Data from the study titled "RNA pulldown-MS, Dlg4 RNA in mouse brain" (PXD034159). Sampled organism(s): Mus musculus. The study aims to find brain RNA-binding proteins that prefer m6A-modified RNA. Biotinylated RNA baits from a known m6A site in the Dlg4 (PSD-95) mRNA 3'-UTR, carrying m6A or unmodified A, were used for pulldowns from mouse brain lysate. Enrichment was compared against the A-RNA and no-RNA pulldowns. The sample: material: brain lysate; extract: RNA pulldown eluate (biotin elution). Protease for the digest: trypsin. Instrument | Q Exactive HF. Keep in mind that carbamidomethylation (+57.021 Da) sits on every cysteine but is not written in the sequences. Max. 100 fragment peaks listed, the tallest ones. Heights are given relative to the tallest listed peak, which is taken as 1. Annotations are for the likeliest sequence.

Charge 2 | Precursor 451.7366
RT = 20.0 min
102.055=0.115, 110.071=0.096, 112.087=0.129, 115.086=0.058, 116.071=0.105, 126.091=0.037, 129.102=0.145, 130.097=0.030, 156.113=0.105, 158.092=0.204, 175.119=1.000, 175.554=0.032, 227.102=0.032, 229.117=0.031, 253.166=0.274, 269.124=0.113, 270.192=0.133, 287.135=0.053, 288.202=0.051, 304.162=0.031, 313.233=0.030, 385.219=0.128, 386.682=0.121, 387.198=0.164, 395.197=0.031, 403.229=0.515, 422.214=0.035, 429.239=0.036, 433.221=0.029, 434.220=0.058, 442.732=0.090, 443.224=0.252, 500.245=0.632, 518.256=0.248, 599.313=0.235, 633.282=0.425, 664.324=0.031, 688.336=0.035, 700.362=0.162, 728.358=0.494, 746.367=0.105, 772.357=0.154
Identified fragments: y1 (175.12), y2 (288.20), y3 (403.23), y4 (518.26), y5 (633.28), y6++ (395.20), b2 (270.19), b3 (385.22), b4 (500.25), b6 (728.36), y1-NH3 (158.09), y6-NH3 (772.36), y6-NH3++ (386.68), b2-NH3 (253.17), a6 (700.36), parent-H2O++ (442.73), parent-NH3++ (443.22), internal DL (229.12), imm(R-NH3) (112.09)
Best candidate: IRDDDLR
Confidence: 99%
Chemical formula: C36H63N13O14
Monoisotopic mass: 901.4617 Da
From protein: Alkaline ceramidase 1 (Acer1, Q8R4X1)
Protein's organism: Mus musculus
Order not fixed by the main ion series: none